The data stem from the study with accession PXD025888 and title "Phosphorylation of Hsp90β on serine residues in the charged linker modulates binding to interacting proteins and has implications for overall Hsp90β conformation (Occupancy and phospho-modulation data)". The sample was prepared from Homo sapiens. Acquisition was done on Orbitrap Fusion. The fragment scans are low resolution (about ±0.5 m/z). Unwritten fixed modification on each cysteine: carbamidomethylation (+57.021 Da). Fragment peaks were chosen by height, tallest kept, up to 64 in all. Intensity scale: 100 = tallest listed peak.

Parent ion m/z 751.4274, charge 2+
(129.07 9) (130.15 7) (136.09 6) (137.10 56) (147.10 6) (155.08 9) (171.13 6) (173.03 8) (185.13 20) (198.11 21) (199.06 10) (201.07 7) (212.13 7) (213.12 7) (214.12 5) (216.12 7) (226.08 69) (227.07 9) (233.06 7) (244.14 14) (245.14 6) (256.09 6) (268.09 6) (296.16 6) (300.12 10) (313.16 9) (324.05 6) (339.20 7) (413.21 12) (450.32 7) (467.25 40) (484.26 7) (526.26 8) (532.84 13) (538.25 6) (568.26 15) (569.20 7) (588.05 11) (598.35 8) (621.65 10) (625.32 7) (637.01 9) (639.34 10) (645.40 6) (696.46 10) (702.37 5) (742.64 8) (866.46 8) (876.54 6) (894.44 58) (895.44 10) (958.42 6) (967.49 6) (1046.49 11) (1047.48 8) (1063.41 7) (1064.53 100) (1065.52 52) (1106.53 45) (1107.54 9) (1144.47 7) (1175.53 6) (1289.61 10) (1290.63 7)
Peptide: VLPQPTNLATPNTK(+8)
Conf.: 99%
Mods: a heavy SILAC label on K14 | Calculated mass: 1500.8391 Da | Error: +0.7 ppm | Intensity explained: 46% | Cleavages seen: 9 of 13 | Order not shown by the fragments: V1-L2, P3-Q4, N7-L8, P11-N12
Peak annotations: 155.08 [y1]; 256.09 [y2]; 467.25 [y4]; 568.26 [y5]; 639.34 [y6]; 866.46 [y8]; 967.49 [y9]; 484.26 [y9²⁺]; 1064.53 [y10]; 532.84 [y10²⁺]; 1289.61 [y12]; 645.40 [y12²⁺]; 213.12 [b2]; 137.10 [y1-H2O]; 450.32 [y4-NH3]; 1046.49 [y10-H2O]; 1175.53 [y11-NH3]; 185.13 [a2]; 742.64 [parent-H2O²⁺]; 569.20 [y5 iso1]; 1065.52 [y10 iso1]; 1290.63 [y12 iso1]